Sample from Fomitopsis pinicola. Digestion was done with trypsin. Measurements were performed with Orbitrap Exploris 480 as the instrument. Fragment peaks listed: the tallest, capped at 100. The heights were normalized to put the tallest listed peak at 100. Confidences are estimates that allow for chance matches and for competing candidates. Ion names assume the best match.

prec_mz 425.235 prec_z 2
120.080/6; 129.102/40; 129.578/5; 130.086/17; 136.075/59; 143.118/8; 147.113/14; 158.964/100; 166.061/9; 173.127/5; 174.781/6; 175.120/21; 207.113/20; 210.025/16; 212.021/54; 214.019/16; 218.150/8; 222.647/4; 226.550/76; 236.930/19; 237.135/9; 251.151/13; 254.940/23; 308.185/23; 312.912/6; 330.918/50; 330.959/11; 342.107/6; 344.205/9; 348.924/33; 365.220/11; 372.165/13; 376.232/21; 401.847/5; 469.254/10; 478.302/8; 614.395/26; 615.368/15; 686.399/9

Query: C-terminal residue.
Lysine (K).

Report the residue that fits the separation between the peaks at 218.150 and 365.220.
Peak-to-peak difference 147.070; matches phenylalanine (F), residue mass 147.068.

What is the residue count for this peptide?
7 residues.

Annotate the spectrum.
120.080 (imm(F)) | 129.102 (y1-H2O) | 130.086 (y1-NH3) | 136.075 (imm(Y)) | 147.113 (y1) | 207.113 (a2) | 218.150 (y2) | 308.185 (y5²⁺) | 365.220 (y3) | 372.165 (b3) | 469.254 (AHLF internal) | 478.302 (y4) | 615.368 (y5) | 686.399 (y6)

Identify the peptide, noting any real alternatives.
YAHLFAK (99%)

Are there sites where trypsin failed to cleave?
None were missed.

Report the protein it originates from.
Ketoreductase domain-containing protein (FOMPIDRAFT_67625, S8G615, Fomitopsis schrenkii), residues 292 to 298.